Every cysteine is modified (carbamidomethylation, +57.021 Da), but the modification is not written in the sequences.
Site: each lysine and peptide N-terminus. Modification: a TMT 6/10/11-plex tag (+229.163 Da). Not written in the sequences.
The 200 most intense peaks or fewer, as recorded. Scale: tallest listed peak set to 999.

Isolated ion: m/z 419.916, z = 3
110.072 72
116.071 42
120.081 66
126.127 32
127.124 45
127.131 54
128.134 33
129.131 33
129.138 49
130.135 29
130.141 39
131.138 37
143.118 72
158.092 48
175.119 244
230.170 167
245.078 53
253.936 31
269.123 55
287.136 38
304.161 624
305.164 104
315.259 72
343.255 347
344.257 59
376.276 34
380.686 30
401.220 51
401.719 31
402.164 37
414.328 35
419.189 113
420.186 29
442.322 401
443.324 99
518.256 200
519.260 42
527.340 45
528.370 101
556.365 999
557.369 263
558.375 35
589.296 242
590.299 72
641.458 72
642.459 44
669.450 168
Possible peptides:
* LVNIAVDER	0.99
Modified residues: only the fixed ones
Molecular formula: C52[13C]4H97N14[15N]O17
Share of listed intensity explained: 88%
Taxon: Homo sapiens
Neutral mass: 1256.726 Da
Stretches of unproven order: V6-D7
Assignments: 126.127 tag reporter, 127.124 tag reporter, 127.131 tag reporter, 128.134 tag reporter, 129.131 tag reporter, 129.138 tag reporter, 130.135 tag reporter, 130.141 tag reporter, 131.138 tag reporter, 158.092 y1-NH3, 175.119 y1, 230.170 intact tag, 245.078 int. DE, 287.136 y2-NH3, 304.161 y2, 305.164 y2 13C, 315.259 a1, 343.255 b1, 344.257 b1 13C, 402.164 y3-NH3, 414.328 a2, 442.322 b2, 443.324 b2 13C, 518.256 y4, 519.260 y4 13C, 528.370 a3, 556.365 b3, 557.369 b3 13C, 558.375 b3 13C2, 589.296 y5, 590.299 y5 13C, 641.458 a4, 642.459 a4 13C, 669.450 b4

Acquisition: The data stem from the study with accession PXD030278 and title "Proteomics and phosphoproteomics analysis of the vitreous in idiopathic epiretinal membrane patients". The material is from Homo sapiens. The sample: material: vitreous humor. The protease here was trypsin. Fragmentation was carried out by HCD, with Orbitrap Exploris 480 as the instrument.